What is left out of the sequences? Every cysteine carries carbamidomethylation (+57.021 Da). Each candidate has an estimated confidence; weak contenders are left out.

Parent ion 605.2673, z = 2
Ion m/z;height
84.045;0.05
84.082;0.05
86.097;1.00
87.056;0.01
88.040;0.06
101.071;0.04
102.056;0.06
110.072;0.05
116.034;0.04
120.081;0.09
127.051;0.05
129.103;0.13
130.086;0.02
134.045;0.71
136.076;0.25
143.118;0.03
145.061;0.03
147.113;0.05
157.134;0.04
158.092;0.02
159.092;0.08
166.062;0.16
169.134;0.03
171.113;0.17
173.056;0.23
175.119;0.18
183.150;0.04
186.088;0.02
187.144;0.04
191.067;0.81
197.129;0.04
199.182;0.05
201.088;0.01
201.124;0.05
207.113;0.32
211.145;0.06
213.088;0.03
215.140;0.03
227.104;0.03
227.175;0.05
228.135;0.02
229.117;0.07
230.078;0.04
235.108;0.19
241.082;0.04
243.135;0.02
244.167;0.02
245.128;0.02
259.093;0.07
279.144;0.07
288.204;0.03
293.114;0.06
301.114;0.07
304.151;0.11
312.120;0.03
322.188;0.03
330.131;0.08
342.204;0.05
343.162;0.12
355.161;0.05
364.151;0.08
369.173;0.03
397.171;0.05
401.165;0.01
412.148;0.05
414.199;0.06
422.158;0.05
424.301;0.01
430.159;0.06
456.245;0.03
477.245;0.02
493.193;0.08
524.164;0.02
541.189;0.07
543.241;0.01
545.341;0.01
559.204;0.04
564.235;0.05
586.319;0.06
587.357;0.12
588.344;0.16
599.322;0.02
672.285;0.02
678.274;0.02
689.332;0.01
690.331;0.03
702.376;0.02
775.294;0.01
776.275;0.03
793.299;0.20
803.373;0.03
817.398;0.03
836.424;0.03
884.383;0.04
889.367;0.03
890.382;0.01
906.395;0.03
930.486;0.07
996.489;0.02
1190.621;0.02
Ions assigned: 86.10 (immonium L/I); 191.07 (y2); 134.05 (y1); 207.11 (a2); 136.08 (immonium Y); 173.06 (y2-18); 793.30 (b7); 235.11 (b2); 171.11 (internal LG); 343.16 (internal NDL); 304.15 (y3); 493.19 (b4); 364.15 (b3); 330.13 (internal EEA); 301.11 (internal AND); 259.09 (internal EE); 229.12 (internal DL); 88.04 (immonium D); 414.20 (internal ANDL); 430.16 (internal EAND); 293.11 (internal YE); 102.06 (immonium E); 201.12 (internal DL-28); 564.24 (b5); 227.18 (internal LL); 84.05 (immonium E-18); 199.18 (internal LL-28); 422.16 (internal YEE); 342.20 (internal DLL); 116.03 (y1-18); 230.08 (internal ND); 241.08 (internal EE-18); 776.28 (b7-17); 889.37 (b8-17); 312.12 (internal EEA-18); 143.12 (internal LG-28); 456.25 (internal NDLL); 186.09 (internal AN); 158.09 (internal AN-28); 678.27 (b6); 775.29 (b7-18); 201.09 (internal EA); 87.06 (immonium N)
Match: AYEEANDLLGD [0.99]
PTMs: none | Chemical formula: C51H76N12O22 | Monoisotopic mass: 1208.5197 Da | Error: +0.3 ppm | Matched intensity: 68% | Taxon: Sordaria macrospora | Cleavage: one end was not made by the enzyme | Stretches of unproven order: A1-Y2

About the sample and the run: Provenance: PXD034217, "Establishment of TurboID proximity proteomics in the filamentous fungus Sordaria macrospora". The sample was obtained from Sordaria macrospora. The study establishes TurboID-based proximity labeling (BioID) in the filamentous fungus Sordaria macrospora, using the STRIPAK complex interactor SCI1 as bait. Four biological replicates of a deletion strain complemented with SCI1-TurboID and four of a control strain expressing free TurboID were biotin-boosted, and biotinylated proteins were affinity-enriched and quantified label-free. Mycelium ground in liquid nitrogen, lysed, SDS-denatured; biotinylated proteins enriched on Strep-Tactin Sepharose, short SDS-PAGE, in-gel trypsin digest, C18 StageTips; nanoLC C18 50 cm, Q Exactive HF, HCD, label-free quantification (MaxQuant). Conditions of this sample: material: mycelium; medium: Sordaria Westergaard's medium with 50 nM biotin and 40 mg/L arginine; time: 4 days growth; treatment: biotin boost 10 µM, 30 min; extract: biotin affinity purification (Strep-Tactin). Peptides were produced with trypsin as the protease. Spectra from Q Exactive HF. The peak lists were processed by MaxQuant, which moves fragments of known charge to their 1+ m/z.